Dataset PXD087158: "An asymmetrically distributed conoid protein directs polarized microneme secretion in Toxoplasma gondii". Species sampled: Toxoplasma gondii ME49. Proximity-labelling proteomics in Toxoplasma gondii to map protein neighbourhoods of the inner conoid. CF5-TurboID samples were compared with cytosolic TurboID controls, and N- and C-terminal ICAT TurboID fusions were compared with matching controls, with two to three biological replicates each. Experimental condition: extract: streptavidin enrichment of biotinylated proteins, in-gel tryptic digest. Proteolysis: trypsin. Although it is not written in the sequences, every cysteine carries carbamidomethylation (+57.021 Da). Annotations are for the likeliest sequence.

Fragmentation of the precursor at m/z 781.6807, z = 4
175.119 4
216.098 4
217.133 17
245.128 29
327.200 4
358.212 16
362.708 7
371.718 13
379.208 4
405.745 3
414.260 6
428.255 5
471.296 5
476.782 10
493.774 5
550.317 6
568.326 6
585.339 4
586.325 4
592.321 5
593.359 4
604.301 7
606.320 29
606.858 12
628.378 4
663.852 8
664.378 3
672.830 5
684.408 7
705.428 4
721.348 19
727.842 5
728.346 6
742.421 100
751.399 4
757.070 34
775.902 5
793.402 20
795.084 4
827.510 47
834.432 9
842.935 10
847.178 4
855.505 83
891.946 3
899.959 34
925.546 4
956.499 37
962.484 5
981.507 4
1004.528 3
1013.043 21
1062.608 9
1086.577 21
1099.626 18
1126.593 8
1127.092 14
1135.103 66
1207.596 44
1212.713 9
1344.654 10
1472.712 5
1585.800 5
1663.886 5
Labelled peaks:
175.12 → y1
216.10 → internal TN
217.13 → internal PF-CO
245.13 → internal PF
327.20 → internal LNV
358.21 → internal IPF
362.71 → b7-H2O 2+
371.72 → b7 2+
379.21 → internal LQH
428.26 → b8 2+
471.30 → internal IPFI
476.78 → b9 2+
550.32 → b10 2+
585.34 → internal PFILN
604.30 → y11 2+
606.32 → y6
606.86 → b11 2+
628.38 → b6
672.83 → y12 2+
684.41 → internal PFILNV
721.35 → y7
728.35 → y13-NH3 2+
742.42 → b7
757.07 → y20 3+
793.40 → y14 2+
827.51 → a8
834.43 → y8
842.94 → y15 2+
855.51 → b8
899.96 → y16 2+
956.50 → y17 2+
981.51 → y9
1004.53 → y18-NH3 2+
1013.04 → y18 2+
1086.58 → y19 2+
1099.63 → b10
1126.59 → y20-NH3 2+
1127.09 → y20-NH3 2+ 13C
1135.10 → y20 2+
1207.60 → y11
1212.71 → b11
1344.65 → y12
1472.71 → y13
1585.80 → y14
Assignment: IRGVTTNIPFILNVLQHPEFLN[Deamidated]GTATTR
Conf.: very high
Could also be: none
Precursor mass error: +1.9 ppm; Matched intensity: 89%; Bond coverage: 17 of 27; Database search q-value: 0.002; Organism: Toxoplasma gondii; Precursor neutral mass: 3122.694 Da